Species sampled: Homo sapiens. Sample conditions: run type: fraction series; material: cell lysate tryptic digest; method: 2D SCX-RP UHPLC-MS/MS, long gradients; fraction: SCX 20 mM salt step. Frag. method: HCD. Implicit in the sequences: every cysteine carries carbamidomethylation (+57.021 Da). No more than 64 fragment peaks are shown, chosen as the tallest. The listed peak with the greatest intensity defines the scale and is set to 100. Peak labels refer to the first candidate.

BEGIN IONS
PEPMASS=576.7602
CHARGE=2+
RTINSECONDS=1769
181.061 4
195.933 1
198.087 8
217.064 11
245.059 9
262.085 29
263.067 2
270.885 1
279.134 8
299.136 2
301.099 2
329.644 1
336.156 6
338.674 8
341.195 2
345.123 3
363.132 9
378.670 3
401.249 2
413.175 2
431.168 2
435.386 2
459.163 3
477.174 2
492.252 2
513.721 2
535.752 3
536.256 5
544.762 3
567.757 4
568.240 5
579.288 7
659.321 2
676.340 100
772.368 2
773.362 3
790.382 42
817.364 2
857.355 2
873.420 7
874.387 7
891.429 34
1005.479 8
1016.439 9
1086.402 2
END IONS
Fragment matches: 279.134 = y2; 336.156 = y3; 492.252 = y4; 579.288 = y5; 676.340 = y6; 338.674 = y6²⁺; 790.382 = y7; 891.429 = y8; 1005.479 = y9; 262.085 = b2; 363.132 = b3; 477.174 = b4; 817.364 = b7; 874.387 = b8; 659.321 = y6-NH3; 772.368 = y7-H2O; 773.362 = y7-NH3; 873.420 = y8-H2O; 198.087 = b2-CH4SO; 245.059 = b2-NH3; 299.136 = b3-CH4SO; 345.123 = b3-H2O; 413.175 = b4-CH4SO; 459.163 = b4-H2O; 857.355 = b8-NH3; 544.762 = precursor-CH4SO²⁺; 567.757 = precursor-H2O²⁺; 568.240 = precursor-NH3²⁺; 341.195 = int(PSR)
Proposed peptide: M[Oxidation]NTNPSRGPY, 99%
PTMs: oxidation on M1
Molecular formula: C47H73N15O17S
Calculated mass: 1151.5030 Da
Bonds covered: 8 of 9
Taxon: Homo sapiens
Stretches of unproven order: P9-Y10